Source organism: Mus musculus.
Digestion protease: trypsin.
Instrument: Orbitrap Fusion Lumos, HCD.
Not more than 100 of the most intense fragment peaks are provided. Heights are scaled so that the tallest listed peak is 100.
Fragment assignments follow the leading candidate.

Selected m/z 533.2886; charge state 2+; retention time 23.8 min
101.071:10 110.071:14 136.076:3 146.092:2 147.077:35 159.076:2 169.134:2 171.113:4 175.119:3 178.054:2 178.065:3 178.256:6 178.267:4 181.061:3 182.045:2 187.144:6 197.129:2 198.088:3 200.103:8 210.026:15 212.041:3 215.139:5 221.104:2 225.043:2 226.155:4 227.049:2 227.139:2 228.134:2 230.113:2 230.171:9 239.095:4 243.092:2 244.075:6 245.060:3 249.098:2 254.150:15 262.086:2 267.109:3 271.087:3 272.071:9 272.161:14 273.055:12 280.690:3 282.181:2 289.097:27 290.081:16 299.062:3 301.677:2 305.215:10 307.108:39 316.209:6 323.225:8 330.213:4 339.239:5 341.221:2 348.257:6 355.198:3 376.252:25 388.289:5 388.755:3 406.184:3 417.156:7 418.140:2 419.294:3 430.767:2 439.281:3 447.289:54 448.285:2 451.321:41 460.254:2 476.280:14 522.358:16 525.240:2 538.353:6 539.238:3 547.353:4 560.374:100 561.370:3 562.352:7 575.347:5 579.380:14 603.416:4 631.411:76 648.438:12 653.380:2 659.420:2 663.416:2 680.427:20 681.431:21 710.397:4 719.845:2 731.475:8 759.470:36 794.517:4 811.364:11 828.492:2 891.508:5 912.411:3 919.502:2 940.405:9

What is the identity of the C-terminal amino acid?
Glutamine (Q)

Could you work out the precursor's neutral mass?
The value is 1064.563 Da, the product of (m/z − 1.00728) and 2.

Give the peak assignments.
| m/z | ion |
|---|---|
| 147.077 | y1 +Q |
| 307.108 | y2 +C(+57.02) |
| 376.252 | b1 +(+304.21)-A |
| 447.289 | b2 +A |
| 560.374 | b3 +L |
| 631.411 | b4 +A |
| 759.470 | b5 +Q |
| 919.502 | b6 +C(+57.02) |
| 289.097 | y2-H2O |
| 290.081 | y2-NH3 |
| 417.156 | y3-H2O |
| 418.140 | y3-NH3 |
| 348.257 | a1 |
| 419.294 | a2 |
| 603.416 | a4 |
| 731.475 | a5 |
| 891.508 | a6 |
| 200.103 | internal-AQ |
| 101.071 | imm. Q |
| 305.215 | cleaved tag |

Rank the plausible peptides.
{"(+304.21)-AALAQC(+57.02)Q": "almost certain"}

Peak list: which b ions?
b1, b2, b3, b4, b5 and b6.

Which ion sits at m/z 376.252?
The m/z 376.252 peak is b1, meaning the first residue (A), charge 1+.